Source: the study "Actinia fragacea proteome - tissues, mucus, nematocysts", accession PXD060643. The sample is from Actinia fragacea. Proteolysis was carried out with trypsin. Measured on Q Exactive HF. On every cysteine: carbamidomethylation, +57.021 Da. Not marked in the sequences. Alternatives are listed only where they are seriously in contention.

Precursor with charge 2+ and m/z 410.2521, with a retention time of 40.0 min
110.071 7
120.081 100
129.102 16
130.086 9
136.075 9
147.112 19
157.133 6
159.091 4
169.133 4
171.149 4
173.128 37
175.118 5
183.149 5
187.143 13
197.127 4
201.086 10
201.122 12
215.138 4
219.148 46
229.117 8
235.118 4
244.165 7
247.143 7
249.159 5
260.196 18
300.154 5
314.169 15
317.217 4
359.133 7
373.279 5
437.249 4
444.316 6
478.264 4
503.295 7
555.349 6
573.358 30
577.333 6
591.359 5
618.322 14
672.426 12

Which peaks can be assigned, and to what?
- 147.112: y1
- 260.196: y2
- 373.279: y3
- 444.316: y4
- 573.358: y5
- 672.426: y6
- 247.143: b2
- 129.102: y1-H2O
- 130.086: y1-NH3
- 555.349: y5-H2O
- 219.148: a2
- 201.086: internal EA
- 201.122: internal VE-CO
- 229.117: internal VE
- 300.154: internal VEA
- 314.169: internal EAL
- 120.081: imm. F

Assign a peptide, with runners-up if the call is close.
FVEALLK (firm, 99%)